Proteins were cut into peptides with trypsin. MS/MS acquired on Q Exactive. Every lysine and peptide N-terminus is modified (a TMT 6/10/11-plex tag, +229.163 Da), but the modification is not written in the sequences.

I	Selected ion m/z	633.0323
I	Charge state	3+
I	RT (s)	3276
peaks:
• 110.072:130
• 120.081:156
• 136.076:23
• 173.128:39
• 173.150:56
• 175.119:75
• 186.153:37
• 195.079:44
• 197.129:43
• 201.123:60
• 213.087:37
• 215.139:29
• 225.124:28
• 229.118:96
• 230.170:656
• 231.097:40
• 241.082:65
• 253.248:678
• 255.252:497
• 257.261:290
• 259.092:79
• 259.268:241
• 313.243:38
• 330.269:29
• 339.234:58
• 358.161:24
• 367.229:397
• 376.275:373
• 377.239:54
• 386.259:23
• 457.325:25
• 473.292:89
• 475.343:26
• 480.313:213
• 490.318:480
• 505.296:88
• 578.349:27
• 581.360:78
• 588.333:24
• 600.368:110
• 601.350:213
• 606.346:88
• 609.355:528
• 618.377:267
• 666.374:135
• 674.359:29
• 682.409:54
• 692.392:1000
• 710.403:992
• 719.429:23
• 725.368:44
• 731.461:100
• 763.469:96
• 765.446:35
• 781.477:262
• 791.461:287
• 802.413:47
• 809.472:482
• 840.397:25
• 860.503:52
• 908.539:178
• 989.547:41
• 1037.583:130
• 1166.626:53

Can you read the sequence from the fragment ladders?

For precursor m/z 633.0323 and charge 3+: neutral mass 1896.075 Da.

Series: y; read from: C-terminus; start: water plus a proton (19.018):
y1 376.275: +357.257 = K(+229.16)
y2 490.318: +114.043 = N
y3 618.377: +128.059 = Q
y4 731.461: +113.084 = L/I
y5 860.503: +129.042 = E
y6 989.547: +129.044 = E
From the final y ion to the full peptide (MH+): 907.54 = a stretch that the mass alone does not identify

Reading from the N-terminal end, the b series starts at a proton (1.007):
b1 367.229: +366.222 = H with the terminal +229.16
b2 480.313: +113.084 = L/I
b3 609.355: +129.042 = E
b4 710.403: +101.048 = T
b5 809.472: +99.069 = V
b6 908.539: +99.067 = V
b7 1037.583: +129.044 = E
b8 1166.626: +129.043 = E

Matched to HLETVVEELQNK, 1896.072 Da calc. Note that the steps do not separate L from I.

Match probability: 99%
Fragment assignments: imm H at 110.072, TV-CO internal at 173.128, TV internal at 201.123, ET-H2O internal at 213.087, VE internal at 229.118, whole tag at 230.170, ET internal at 231.097, EE-H2O internal at 241.082, EE internal at 259.092, a1 at 339.234, VEE internal at 358.161, b1 at 367.229, y1 at 376.275, y2-NH3 at 473.292, b2 at 480.313, y2 at 490.318, a3 at 581.360, y3-H2O at 600.368, y3-NH3 at 601.350, b3 at 609.355, y3 at 618.377, a4 at 682.409, b4-H2O at 692.392, b4 at 710.403, y4 at 731.461, a5 at 781.477, b5-H2O at 791.461, b5 at 809.472, y5 at 860.503, b6 at 908.539, y6 at 989.547, b7 at 1037.583, b8 at 1166.626